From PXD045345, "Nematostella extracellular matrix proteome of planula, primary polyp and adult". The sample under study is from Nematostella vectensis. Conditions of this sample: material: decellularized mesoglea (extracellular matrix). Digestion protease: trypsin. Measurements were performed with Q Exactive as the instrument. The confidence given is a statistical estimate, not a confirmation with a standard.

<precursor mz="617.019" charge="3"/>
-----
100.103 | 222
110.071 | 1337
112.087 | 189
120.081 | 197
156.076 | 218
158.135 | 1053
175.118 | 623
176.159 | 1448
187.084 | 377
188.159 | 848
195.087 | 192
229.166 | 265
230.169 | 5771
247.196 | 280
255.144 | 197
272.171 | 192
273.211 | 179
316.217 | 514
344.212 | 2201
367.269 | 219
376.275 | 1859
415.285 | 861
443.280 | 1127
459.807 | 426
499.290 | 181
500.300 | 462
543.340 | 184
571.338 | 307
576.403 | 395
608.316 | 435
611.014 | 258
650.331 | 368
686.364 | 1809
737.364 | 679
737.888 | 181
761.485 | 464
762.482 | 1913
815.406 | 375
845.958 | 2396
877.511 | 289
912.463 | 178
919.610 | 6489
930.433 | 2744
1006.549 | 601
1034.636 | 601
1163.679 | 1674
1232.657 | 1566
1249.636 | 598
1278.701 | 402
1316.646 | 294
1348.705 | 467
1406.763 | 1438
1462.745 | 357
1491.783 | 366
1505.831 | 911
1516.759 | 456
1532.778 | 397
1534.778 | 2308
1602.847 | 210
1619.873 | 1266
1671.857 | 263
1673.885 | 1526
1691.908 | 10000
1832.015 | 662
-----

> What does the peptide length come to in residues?
The peptide has 10 residues.

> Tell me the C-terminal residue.
K = lysine.

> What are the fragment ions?
376.275: y1 +K[TMT6plex], 367.269: y2++ +K[TMT6plex], 919.610: y3 +W, 1034.636: y4 +D, 1163.679: y5 +E, 1278.701: y6 +D, 1406.763: y8 +GA, 1505.831: y9 +V, 344.212: b1 +[TMT6plex]-N, 443.280: b2 +V, 500.300: b3 +G, 571.338: b4 +A, 686.364: b5 +D, 815.406: b6 +E, 930.433: b7 +D, 316.217: a1, 415.285: a2, 543.340: a4, 611.014: parent-H2O+++, 230.169: intact tag

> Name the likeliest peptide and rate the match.
  [TMT6plex]-NVGADEDWK[TMT6plex]K[TMT6plex] [secure, 99%]

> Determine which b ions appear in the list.
b1, b2, b3, b4, b5, b6 and b7.

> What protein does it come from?
Vitellogenin domain-containing protein (NEMVEDRAFT_v1g221451, A7T2L9), residues 87 to 96.

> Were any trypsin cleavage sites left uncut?
Cleavage did not occur after K9; the total is 1.